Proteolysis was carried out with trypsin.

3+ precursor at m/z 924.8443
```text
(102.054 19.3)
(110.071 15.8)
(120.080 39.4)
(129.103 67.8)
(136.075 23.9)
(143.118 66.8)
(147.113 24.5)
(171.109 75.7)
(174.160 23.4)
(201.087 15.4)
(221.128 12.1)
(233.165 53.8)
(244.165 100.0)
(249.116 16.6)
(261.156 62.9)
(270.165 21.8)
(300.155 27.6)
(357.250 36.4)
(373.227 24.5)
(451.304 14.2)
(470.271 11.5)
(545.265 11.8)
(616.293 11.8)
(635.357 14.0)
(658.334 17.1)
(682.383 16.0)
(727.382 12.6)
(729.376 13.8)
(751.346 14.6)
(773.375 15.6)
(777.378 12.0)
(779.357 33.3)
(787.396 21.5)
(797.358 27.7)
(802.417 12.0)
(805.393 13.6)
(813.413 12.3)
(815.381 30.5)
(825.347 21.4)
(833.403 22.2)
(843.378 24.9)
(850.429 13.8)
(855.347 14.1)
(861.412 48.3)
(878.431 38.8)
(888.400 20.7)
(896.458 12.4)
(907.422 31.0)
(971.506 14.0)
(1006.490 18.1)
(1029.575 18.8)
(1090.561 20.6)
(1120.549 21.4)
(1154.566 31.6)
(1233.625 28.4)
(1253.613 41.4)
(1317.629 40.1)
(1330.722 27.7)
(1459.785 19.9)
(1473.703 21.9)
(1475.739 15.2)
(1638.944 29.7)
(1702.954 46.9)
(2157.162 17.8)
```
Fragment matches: 147.11 (y1), 244.17 (y2), 357.25 (y3), 1330.72 (y12), 1702.95 (y15), 1029.58 (y18 2+), 300.16 (b3), 616.29 (b6), 129.10 (y1-H2O), 1638.94 (y15-CH4SO), 143.12 (a2), 102.05 (imm E), 120.08 (imm F)
Match: VAESTQVLELPFKGDDITM(ox)VLILPK - 40%
Neutral mass: 2771.511 Da